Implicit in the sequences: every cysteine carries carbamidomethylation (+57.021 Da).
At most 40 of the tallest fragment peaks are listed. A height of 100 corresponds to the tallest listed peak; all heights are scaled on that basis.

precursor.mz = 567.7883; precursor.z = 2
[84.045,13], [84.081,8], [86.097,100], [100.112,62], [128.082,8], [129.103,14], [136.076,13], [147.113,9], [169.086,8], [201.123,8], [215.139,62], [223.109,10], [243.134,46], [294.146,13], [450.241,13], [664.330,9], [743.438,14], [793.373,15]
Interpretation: LEVEVDGVM(ox)K
Estimated probability: 0.99
PTMs: oxidation on M9; Precursor mass error: -1.6 ppm; Share of listed intensity explained: 71%; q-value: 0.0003; Protein's organism: Chlamydomonas reinhardtii; Observed mass: 1133.562 Da
Matched peaks: 86.097 (imm. L/I), 215.139 (a2), 243.134 (b2), 793.373 (y7), 129.103 (y1-H2O), 84.045 (imm. E-H2O), 450.241 (y4), 294.146 (y2), 147.113 (y1), 664.330 (y6), 84.081 (imm. K-NH3)

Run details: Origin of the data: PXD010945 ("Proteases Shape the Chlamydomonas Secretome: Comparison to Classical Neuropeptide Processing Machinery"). Sample species: Chlamydomonas reinhardtii. Peptides were generated by digestion with trypsin. The experiment used Orbitrap Fusion as its mass spectrometer.